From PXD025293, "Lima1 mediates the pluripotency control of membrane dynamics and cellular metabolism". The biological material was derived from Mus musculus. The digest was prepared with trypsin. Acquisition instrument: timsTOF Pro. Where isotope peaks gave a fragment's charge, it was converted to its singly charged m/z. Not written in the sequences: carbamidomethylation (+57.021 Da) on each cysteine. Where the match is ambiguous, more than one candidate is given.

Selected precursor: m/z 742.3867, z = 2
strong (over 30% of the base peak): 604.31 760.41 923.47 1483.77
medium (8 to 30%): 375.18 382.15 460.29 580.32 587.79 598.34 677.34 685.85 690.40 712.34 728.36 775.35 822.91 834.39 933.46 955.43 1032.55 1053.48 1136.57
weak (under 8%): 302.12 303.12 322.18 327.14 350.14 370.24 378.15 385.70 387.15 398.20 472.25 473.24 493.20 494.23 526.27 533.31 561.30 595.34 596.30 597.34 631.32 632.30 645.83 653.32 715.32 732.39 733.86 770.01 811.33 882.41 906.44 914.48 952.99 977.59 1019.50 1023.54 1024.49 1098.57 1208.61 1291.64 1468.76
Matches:
- LYANVYYHITAR, confident
Elemental formula: C70H102N18O18
Error: -2.1 ppm
Matched intensity: 48%
Backbone bonds with an ion: 7 of 11
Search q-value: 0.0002
Organism: Mus musculus
Precursor neutral mass: 1482.759 Da
Stretches of unproven order: N4-V5, I9-R12
Explained peaks:
* 460.29 = y4
* 597.34 = y5
* 760.41 = y6
* 923.47 = y7
* 1136.57 = y9
* 604.31 = y10++
* 685.85 = y11++
* 561.30 = b5
* 1024.49 = b8
* 580.32 = y5-NH3
* 906.44 = y7-NH3
* 677.34 = y11-NH3++
* 1291.64 = b11-H2O
* 533.31 = a5
* 1483.77 = parent